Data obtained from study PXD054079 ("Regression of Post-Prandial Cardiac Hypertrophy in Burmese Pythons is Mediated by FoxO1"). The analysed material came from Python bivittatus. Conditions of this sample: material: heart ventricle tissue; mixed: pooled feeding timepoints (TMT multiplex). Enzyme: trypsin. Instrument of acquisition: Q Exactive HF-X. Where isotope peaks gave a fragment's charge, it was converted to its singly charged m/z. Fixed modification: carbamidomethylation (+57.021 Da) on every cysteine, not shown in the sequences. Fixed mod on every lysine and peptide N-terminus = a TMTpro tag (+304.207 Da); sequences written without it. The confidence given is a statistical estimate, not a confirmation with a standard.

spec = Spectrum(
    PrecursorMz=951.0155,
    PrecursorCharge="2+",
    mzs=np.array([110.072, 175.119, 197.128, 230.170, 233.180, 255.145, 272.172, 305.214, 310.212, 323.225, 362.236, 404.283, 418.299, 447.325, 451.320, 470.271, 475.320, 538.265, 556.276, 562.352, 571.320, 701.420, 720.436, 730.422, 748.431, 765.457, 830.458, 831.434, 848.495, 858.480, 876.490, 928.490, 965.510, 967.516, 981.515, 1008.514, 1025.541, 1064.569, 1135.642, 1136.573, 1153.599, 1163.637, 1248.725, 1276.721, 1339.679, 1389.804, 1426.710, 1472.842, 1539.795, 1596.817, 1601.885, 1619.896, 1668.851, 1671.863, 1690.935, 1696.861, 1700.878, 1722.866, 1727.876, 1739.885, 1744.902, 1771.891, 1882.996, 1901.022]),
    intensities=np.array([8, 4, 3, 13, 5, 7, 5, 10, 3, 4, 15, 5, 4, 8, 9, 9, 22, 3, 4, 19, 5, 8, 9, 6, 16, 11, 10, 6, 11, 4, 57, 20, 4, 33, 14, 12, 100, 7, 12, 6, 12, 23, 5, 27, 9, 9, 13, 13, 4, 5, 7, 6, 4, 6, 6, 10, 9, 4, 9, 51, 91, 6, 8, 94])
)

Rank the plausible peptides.
GLSWQPPPYTPTPR
Confidence: 0.99

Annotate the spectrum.
175.119 y1, 272.172 y2, 470.271 y4, 571.320 y5, 831.434 y7, 928.490 y8, 1025.541 y9, 1153.599 y10, 1339.679 y11, 1426.710 y12, 1539.795 y13, 362.236 b1, 475.320 b2, 562.352 b3, 748.431 b4, 876.490 b5, 255.145 y2-NH3, 1008.514 y9-NH3, 1136.573 y10-NH3, 730.422 b4-H2O, 858.480 b5-H2O, 447.325 a2, 720.436 a4, 848.495 a5, 1901.022 precursor, 556.276 internal PPPYT, 305.214 whole tag

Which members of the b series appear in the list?
b1, b2, b3, b4 and b5.

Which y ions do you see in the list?
y1, y2, y4, y5, y7, y8, y9, y10, y11, y12 and y13.

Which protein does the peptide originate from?
E3 ubiquitin-protein ligase HUWE1 (HUWE1, A0A9F5J1J0), residues 1186 to 1199.

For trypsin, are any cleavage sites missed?
No missed sites.